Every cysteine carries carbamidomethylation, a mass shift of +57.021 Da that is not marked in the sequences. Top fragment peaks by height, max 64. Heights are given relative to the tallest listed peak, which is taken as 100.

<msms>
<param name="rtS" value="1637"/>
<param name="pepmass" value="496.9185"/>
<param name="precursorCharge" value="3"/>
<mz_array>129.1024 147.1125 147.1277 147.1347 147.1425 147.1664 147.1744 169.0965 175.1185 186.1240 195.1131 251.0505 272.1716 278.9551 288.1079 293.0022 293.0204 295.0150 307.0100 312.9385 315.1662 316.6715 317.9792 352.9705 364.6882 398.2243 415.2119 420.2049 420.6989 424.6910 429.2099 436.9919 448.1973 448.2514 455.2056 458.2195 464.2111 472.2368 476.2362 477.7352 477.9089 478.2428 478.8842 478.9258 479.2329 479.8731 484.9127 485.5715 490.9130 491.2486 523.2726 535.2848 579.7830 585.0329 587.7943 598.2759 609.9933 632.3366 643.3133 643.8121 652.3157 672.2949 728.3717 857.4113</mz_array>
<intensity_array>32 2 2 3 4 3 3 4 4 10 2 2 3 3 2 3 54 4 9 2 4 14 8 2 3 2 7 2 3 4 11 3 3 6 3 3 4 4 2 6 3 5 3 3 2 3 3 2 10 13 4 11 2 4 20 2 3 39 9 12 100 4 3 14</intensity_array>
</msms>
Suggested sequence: GKEERQEPSTTAR 99%
Modifications: none; Formula: C59H101N21O24; Precursor mass error: +0.6 ppm; Share of listed intensity explained: 59%; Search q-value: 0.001; Protein match: DNA (cytosine-5)-methyltransferase 3A (DNMT3A, Q9Y6K1); Position in protein: 34-46; Organism: Homo sapiens; Order not shown by the fragments: R5-Q6, T10-A12
Peaks accounted for: {"y1+": 175.1185, "y4+": 448.2514, "y5+": 535.2848, "y6+": 632.3366, "y6++": 316.6715, "y9++": 523.2726, "y10++": 587.7943, "y11++": 652.3157, "y12+++": 477.9089, "b2+": 186.1240, "b3+": 315.1662, "b6+": 728.3717, "b6++": 364.6882, "b7+": 857.4113, "b7++": 429.2099, "b8++": 477.7352, "y11-H2O++": 643.3133, "b2-NH3+": 169.0965, "b7-H2O++": 420.2049, "b7-NH3++": 420.6989, "precursor-H2O+++": 490.9130, "y12+++ M+1": 478.2428, "precursor-H2O+++ M+1": 491.2486, "y11-H2O++ M+1": 643.8121}

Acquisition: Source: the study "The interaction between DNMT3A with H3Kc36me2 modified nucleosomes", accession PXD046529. Material from Homo sapiens was analysed. Recorded for this sample: material: recombinant DNMT3A1 (1-427) in complex with H3Kc36me2 nucleosomes; treatment: EDC/sulfo-NHS cross-linking; extract: gel bands above DNMT3A1 1-427, tryptic digest. The peptides come from proteins digested with trypsin. Acquisition instrument: Orbitrap Fusion Lumos.